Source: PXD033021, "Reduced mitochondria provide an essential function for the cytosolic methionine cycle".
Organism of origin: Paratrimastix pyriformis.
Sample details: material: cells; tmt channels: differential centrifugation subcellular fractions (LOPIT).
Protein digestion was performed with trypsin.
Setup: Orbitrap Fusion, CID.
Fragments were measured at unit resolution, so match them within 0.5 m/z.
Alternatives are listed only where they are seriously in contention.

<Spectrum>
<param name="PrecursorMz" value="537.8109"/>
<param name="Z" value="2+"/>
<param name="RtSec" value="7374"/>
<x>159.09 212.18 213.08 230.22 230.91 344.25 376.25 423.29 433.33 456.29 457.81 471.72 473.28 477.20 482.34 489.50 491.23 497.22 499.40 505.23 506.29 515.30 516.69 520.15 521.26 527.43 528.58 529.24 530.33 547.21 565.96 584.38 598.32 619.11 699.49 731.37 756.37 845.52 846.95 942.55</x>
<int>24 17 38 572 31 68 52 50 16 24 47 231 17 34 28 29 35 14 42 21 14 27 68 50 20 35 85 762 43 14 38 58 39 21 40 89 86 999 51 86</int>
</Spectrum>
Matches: {"(+229.16)-LLQFNPN": "firm"}
Calculated mass: 1073.6072 Da
Precursor mass error: +0.0 ppm
Cleavages seen: 5 of 6
Protein: Mitogen-activated protein kinase (PAPYR_8005, A0ABQ8UBN5)
Location: 283-289
Precursor neutral mass: 1073.607 Da
Cleavage: one end was not made by the enzyme
Order taken from the database: L1-L2
Matched peaks:
- 230.22: y2
- 344.25: y3
- 491.23: y4
- 456.29: b2
- 584.38: b3
- 731.37: b4
- 845.52: b5
- 942.55: b6
- 212.18: y2-H2O
- 213.08: y2-NH3
- 529.24: precursor-H2O^2